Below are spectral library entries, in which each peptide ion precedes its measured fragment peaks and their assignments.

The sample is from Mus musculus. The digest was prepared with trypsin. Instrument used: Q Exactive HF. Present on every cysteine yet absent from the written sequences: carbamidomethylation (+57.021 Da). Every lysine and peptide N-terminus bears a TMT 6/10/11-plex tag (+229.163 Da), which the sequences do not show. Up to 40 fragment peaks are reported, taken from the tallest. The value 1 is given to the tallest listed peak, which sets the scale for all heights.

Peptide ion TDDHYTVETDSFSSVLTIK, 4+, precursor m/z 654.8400
110.072,0.162 immonium H;
120.081,0.757 immonium F;
136.076,0.298 immonium Y;
183.149,0.209;
187.144,0.136;
213.087,0.145;
230.170,0.317 whole tag;
335.672,0.100;
349.669,0.289 b4 2+;
376.276,1.000 y1;
430.250,0.097;
431.201,0.213 b5 2+;
446.246,0.116 b2;
472.720,0.652 b6-H2O 2+;
481.725,0.543 b6 2+;
489.361,0.569 y2;
505.320,0.097;
508.258,0.102;
522.254,0.263 b7-H2O 2+;
531.260,0.162 b7 2+;
543.335,0.194;
561.273,0.378 b3;
590.408,0.715 y3;
595.781,0.397 b8 2+;
604.388,0.135;
637.299,0.184 b9-H2O 2+;
661.300,0.106;
694.812,0.138 b10-H2O 2+;
698.332,0.419 b4;
703.493,0.345 y4;
703.818,0.364 b10 2+;
728.415,0.107;
738.330,0.344 b11-H2O 2+;
747.334,0.193 b11 2+;
785.438,0.097;
857.423,0.144;
861.396,0.214 b5;
886.483,0.097;
962.446,0.117 b6;
1190.553,0.096 b8
Probability correct: 0.90

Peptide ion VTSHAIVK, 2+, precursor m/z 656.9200
110.072,0.295 immonium H;
120.081,0.050;
158.093,0.043;
173.150,0.074;
175.119,0.136;
176.160,0.062;
186.153,0.058;
188.160,0.083;
229.167,0.045;
230.171,1.000 whole tag;
273.213,0.072;
274.188,0.220;
301.208,0.109;
301.244,0.152 a1;
317.202,0.049;
329.239,0.148 b1;
331.218,0.042;
376.276,0.406 y1;
397.183,0.059 int. TSHA;
400.276,0.070;
402.292,0.044 a2;
430.286,0.147 b2;
446.245,0.051;
447.314,0.043;
475.345,0.176 y2;
517.320,0.110 b3;
588.429,0.133 y3;
626.384,0.098 a4;
654.382,0.156 b4;
659.470,0.147 y4;
673.374,0.108;
725.415,0.193 b5;
786.460,0.042;
796.527,0.063 y5;
838.500,0.117 b6;
937.567,0.048 b7;
984.605,0.060 y7;
1155.723,0.082;
1156.590,0.047;
1157.729,0.068
Probability correct: 0.90

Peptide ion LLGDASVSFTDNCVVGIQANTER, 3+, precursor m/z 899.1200
101.072,0.247 immonium Q;
110.072,0.141;
120.081,1.000 immonium F;
136.076,0.279;
175.119,0.510 y1;
207.113,0.173;
230.171,0.824 whole tag;
272.172,0.257;
273.213,0.173;
301.208,0.428;
343.255,0.274 b1;
376.276,0.376;
414.292,0.269;
456.339,0.194 b2;
485.329,0.162;
486.332,0.193;
590.291,0.217 y5;
614.372,0.319;
615.376,0.588;
628.390,0.665 b4;
647.390,0.169;
699.424,0.439 b5;
718.349,0.452 y6;
728.461,0.375;
729.474,0.132;
732.410,0.162;
768.448,0.403 b6-H2O;
784.479,0.201;
785.482,0.972;
786.467,0.969;
828.481,0.175;
831.431,0.146 y7;
867.516,0.260 b7-H2O;
885.527,0.430 b7;
888.455,0.828 y8;
954.550,0.367 b8-H2O;
972.561,0.341 b8;
987.524,0.675 y9;
991.544,0.141;
1086.592,0.202 y10
Probability correct: 0.90

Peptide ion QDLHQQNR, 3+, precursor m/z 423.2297
101.072,0.063 immonium Q;
110.072,0.989 immonium H;
112.088,0.061 immonium R-NH3;
115.087,0.028;
155.093,0.040;
158.093,0.056 y1-NH3;
166.062,0.040;
175.119,0.164 y1;
178.134,0.027;
212.104,0.027;
223.156,0.038 int. LH-CO;
230.171,0.110 whole tag;
234.124,0.037;
239.115,0.035;
240.099,0.040;
251.150,0.050 int. LH;
255.109,0.038;
266.126,0.039 int. HQ;
272.136,0.073 y2-NH3;
289.163,0.043 y2;
324.155,0.084;
330.234,0.052 a1;
341.673,0.091 y5 2+;
348.206,0.026;
358.230,0.162 b1;
366.142,0.027;
375.258,0.022;
382.184,0.026;
400.194,0.039 y3-NH3;
401.272,0.084;
417.221,0.135 y3;
472.253,0.055;
473.257,1.000 b2;
510.244,0.038;
527.270,0.056 y4-H2O;
528.253,0.109 y4-NH3;
545.280,0.301 y4;
558.346,0.070 a3;
586.341,0.182 b3;
682.341,0.067 y5
Probability correct: 0.99